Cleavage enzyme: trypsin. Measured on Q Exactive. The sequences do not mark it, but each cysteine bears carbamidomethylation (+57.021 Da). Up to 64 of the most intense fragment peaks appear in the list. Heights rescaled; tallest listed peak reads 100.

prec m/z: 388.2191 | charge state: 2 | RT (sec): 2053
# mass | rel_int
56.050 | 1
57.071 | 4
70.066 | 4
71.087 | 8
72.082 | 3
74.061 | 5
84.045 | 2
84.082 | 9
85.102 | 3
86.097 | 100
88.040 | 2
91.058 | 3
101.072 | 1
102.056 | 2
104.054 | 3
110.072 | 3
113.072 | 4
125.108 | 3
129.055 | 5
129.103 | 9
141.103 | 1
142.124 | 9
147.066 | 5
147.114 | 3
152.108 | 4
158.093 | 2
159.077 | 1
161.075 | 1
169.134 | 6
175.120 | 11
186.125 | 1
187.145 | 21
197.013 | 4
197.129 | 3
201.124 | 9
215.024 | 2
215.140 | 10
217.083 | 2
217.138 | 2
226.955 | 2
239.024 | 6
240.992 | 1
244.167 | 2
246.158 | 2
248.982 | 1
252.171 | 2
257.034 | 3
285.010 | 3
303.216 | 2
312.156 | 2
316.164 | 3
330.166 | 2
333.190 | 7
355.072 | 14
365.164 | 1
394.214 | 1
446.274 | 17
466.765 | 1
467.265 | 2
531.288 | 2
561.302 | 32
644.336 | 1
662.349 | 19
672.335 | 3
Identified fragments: {"T immonium": 74.061, "L/I immonium": 86.097, "D immonium": 88.040, "y1-NH3": 158.093, "int. SA": 159.077, "y1": 175.120, "a2": 187.145, "b2-H2O": 197.129, "int. LS": 201.124, "b2": 215.140, "int. TD": 217.083, "y2": 246.158, "b3-H2O": 312.156, "y3-NH3": 316.164, "b3": 330.166, "y3": 333.190, "y4": 446.274, "y5": 561.302, "y6-H2O": 644.336, "y6": 662.349}
Top hit: LTDLSAR (98%)
Modifications: none
Stretches of unproven order: none